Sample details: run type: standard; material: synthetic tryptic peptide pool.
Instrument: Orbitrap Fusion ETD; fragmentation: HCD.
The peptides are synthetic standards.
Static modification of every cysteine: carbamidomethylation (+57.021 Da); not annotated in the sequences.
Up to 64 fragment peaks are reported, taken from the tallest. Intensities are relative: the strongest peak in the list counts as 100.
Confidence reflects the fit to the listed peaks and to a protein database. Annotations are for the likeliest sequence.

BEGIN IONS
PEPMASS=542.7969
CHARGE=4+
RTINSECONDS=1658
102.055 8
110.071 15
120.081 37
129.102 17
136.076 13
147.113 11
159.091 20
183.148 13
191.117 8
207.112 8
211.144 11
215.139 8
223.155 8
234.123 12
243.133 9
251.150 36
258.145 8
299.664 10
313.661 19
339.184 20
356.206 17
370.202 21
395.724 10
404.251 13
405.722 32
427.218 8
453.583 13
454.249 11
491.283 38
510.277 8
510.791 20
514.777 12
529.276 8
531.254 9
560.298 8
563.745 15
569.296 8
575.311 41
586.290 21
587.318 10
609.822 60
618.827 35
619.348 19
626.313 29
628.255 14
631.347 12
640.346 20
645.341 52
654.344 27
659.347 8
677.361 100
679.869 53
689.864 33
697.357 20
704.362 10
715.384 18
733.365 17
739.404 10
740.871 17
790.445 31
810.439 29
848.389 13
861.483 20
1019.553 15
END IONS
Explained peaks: 147.113 y1 +K, 404.251 y3 +KE, 491.283 y4 +S, 677.361 y5 +W, 339.184 y5^2, 790.445 y6 +I, 395.724 y6^2, 861.483 y7 +A, 1019.553 y9 +SA, 510.277 y9^2, 631.347 y11^2 +LE, 679.869 y12^2 +P, 453.583 y12^3, 715.384 y13^2 +A, 251.150 b2 +LH, 626.313 b5 +HTH, 313.661 b5^2, 739.404 b6 +I, 370.202 b6^2, 810.439 b7 +A, 405.722 b7^2, 454.249 b8^2 +P, 510.791 b9^2 +L, 575.311 b10^2 +E, 618.827 b11^2 +S, 654.344 b12^2 +A, 689.864 b13^2 +A, 129.102 y1-H2O, 258.145 y2-H2O, 659.347 y5-H2O, 609.822 b11-H2O^2, 645.341 b12-H2O^2, 223.155 a2, 183.148 internal PL-CO, 211.144 internal PL, 215.139 internal LE-CO, 243.133 internal LE, 427.218 internal PLES, 531.254 internal WSKE, 569.296 internal PLESAA, 102.055 imm(E), 110.071 imm(H), 159.091 imm(W)
Leading candidate: LHHTHIAPLESAAIWSKEK
Estimated confidence: almost certain, 99%
Precursor error: +2.2 ppm
Matched intensity: 76%
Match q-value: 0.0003
Neutral mass: 2167.158 Da
Order not fixed by the main ion series: L1-H2, H3-H5, K17-E18